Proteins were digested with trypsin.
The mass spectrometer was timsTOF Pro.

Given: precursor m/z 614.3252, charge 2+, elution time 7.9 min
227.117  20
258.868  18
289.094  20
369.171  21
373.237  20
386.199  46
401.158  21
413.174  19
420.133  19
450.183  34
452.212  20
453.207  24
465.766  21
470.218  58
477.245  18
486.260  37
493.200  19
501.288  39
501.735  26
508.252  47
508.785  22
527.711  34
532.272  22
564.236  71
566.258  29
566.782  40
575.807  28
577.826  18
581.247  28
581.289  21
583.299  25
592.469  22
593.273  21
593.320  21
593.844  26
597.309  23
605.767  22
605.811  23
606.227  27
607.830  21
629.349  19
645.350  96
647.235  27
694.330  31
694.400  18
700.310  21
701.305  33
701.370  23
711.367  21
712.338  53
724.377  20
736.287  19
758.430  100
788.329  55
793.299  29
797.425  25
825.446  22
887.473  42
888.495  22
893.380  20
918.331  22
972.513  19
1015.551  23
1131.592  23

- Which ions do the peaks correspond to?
  * 386.199 = y3-NH3
* 452.212 = b4-H2O
* 470.218 = b4
* 477.245 = b8 2+
* 532.272 = b9-H2O 2+
* 583.299 = b5
* 605.811 = precursor-NH3 2+
* 645.350 = y5
* 694.330 = b6-H2O
* 712.338 = b6
* 758.430 = y6
* 887.473 = y7

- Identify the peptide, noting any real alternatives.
  PDKELEIQQK [99%]

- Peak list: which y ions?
  y5, y6 and y7.